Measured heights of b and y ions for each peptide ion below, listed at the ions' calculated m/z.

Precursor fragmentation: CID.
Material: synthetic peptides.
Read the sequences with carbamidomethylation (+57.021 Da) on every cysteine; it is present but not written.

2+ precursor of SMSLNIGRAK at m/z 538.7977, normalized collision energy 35
218.1499 38 y2
219.0798 169 b2
272.6819 11 y5^2
306.1118 180 b3
329.7034 78 y6^2
374.2510 81 y3
386.2454 125 y7^2
419.1959 29 b4
429.7614 999 y8^2
430.2263 999 b8^2
431.2725 795 y4
465.7449 15 b9^2
495.2817 154 y9^2
533.2388 9 b5
544.3566 248 y5
646.3229 90 b6
658.3995 852 y6
703.3444 19 b7
771.4835 240 y7
858.5156 631 y8
859.4454 331 b8
930.4825 169 b9
989.5561 2 y9

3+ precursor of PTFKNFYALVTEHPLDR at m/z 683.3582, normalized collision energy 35
199.1077 16 b2
290.1459 74 y2
294.6606 35 b5^2
319.1745 206 y5^2
346.1761 53 b3
368.1949 87 b6^2
403.2299 65 y3
434.2196 169 y7^2
474.2711 177 b4
483.7538 208 y8^2
485.2451 182 b8^2
500.2827 859 y4
540.2958 274 y9^2
541.7871 286 b9^2
575.8144 189 y10^2
588.3140 240 b5
591.3213 592 b10^2
637.3416 999 y5
641.8452 325 b11^2
657.3461 511 y11^2
706.3665 239 b12^2
730.8802 174 y12^2
766.3842 407 y6
774.8959 528 b13^2
787.9017 621 y13^2
823.4223 769 b14^2
851.9492 343 y14^2
867.4319 985 y7
879.9643 66 b15^2
898.4457 135 b7
925.4834 696 y15^2
937.4778 893 b16^2
966.5003 495 y8
969.4828 289 b8
976.0073 267 y16^2
1079.5844 133 y9
1082.5669 191 b9
1150.6215 76 y10
1181.6354 222 b10
1282.6830 22 b11
1313.6848 34 y11
1411.7256 87 b12
1548.7845 3 b13
1574.7961 10 y13

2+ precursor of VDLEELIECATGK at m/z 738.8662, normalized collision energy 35
215.1026 9 b2
305.1819 151 y3
328.1867 39 b3
333.1498 1 y6^2
376.2191 89 y4
457.2293 93 b4
536.2497 491 y5
575.2764 6 y10^2
586.2719 139 b5
631.8185 146 y11^2
665.2923 999 y6
689.3320 12 y12^2
699.3560 498 b6
778.3763 711 y7
812.4400 495 b7
891.4604 403 y8
941.4826 283 b8
1020.5031 333 y9
1101.5133 92 b9
1149.5457 141 y10
1172.5504 151 b10
1262.6296 43 y11
1273.5980 206 b11
1330.6195 27 b12
1377.6566 6 y12

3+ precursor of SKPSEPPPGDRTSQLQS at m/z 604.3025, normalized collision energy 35
216.1343 86 b2
234.1084 32 y2
265.1345 1 b5^2
313.1870 5 b3
347.1925 33 y3
362.1872 44 b7^2
400.2191 4 b4
410.7136 28 b8^2
439.2243 9 b9^2
475.2511 17 y4
496.2438 4 y9^2
496.7378 9 b10^2
529.2617 95 b5
544.7702 15 y10^2
562.2831 18 y5
574.7884 117 b11^2
593.2966 212 y11^2
625.3122 49 b12^2
626.3144 29 b6
641.8229 96 y12^2
663.3308 28 y6
668.8282 87 b13^2
706.3442 5 y13^2
723.3672 17 b7
732.8575 486 b14^2
789.3995 999 b15^2
798.3867 238 y15^2
819.4319 4 y7
820.4199 3 b8
853.4288 425 b16^2
862.4341 1 y16^2
877.4414 3 b9
934.4589 4 y8
991.4803 10 y9
992.4683 8 b10
1088.5331 15 y10
1185.5858 1 y11
1249.6172 1 b12